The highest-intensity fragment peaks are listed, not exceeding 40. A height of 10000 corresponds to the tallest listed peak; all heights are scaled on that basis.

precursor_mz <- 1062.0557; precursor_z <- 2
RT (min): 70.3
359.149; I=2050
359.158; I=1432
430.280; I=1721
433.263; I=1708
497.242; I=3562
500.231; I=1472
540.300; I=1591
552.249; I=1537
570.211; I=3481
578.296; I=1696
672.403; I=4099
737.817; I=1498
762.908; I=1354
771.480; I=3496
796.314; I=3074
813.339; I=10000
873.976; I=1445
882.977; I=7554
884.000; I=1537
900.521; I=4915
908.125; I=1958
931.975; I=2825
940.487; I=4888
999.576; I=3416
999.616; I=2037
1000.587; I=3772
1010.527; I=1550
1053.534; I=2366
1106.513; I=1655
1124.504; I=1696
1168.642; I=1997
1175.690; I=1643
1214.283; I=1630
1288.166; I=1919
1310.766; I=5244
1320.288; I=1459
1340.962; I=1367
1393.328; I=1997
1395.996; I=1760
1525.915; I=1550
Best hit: [Carbamidomethyl]-SVDPENNPTLVEVLEGVVR
Probability correct: 0.25
Observed mass: 2122.097 Da
Identified fragments:
359.149; I=2050 (?)
359.158; I=1432 (b3)
430.280; I=1721 (y4)
433.263; I=1708 (?)
497.242; I=3562 (?)
500.231; I=1472 (?)
540.300; I=1591 (int PTLVE)
552.249; I=1537 (?)
570.211; I=3481 (?)
578.296; I=1696 (?)
672.403; I=4099 (y6)
737.817; I=1498 (?)
762.908; I=1354 (?)
771.480; I=3496 (y7)
796.314; I=3074 (b7-17)
813.339; I=10000 (b7)
873.976; I=1445 (y16-18^2)
882.977; I=7554 (y16^2)
884.000; I=1537 (?)
900.521; I=4915 (y8)
908.125; I=1958 (?)
931.975; I=2825 (y17-17^2)
940.487; I=4888 (y17^2)
999.576; I=3416 (y9)
999.616; I=2037 (?)
1000.587; I=3772 (y9+i)
1010.527; I=1550 (?)
1053.534; I=2366 (precursor-17^2)
1106.513; I=1655 (b10-18)
1124.504; I=1696 (b10)
1168.642; I=1997 (?)
1175.690; I=1643 (?)
1214.283; I=1630 (?)
1288.166; I=1919 (?)
1310.766; I=5244 (y12)
1320.288; I=1459 (?)
1340.962; I=1367 (?)
1393.328; I=1997 (?)
1395.996; I=1760 (?)
1525.915; I=1550 (?)

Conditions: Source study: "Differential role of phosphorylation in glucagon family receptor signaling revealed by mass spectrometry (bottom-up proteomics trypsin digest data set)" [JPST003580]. Sample source (organism): Homo sapiens. The sample: strain: FreeStyle 293-F; material: cells; treatment: vehicle (DMSO); time: 10 min. The protein sample was treated with trypsin for digestion.